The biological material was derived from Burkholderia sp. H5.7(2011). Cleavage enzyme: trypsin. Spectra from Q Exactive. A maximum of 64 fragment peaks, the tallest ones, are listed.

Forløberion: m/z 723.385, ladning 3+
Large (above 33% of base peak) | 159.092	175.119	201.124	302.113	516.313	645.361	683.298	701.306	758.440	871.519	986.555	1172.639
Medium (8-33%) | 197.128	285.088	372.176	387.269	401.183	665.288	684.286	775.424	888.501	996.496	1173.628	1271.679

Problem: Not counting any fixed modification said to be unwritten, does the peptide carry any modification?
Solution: None to report.

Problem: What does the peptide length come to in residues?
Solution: Number of residues: 18.

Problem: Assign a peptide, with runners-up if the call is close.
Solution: EVENQTPVVWDILEEVIR
Confidence: 99%

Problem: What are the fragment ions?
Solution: {"159.092": "W immonium", "175.119": "y1", "197.128": "int. PV", "201.124": "a2", "302.113": "int. WD", "372.176": "int. LEE", "387.269": "y3", "401.183": "int. VWD", "516.313": "y4", "645.361": "y5", "683.298": "b6-H2O", "684.286": "b6-NH3", "701.306": "b6", "758.440": "y6", "871.519": "y7", "986.555": "y8", "996.496": "b9", "1172.639": "y9", "1271.679": "y10"}

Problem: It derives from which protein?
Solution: DNA-directed RNA polymerase subunit beta' (rpoC, A0A2S8I1R0, Burkholderia cepacia), residues 400 to 417 (other genes whose proteins hold it: 1).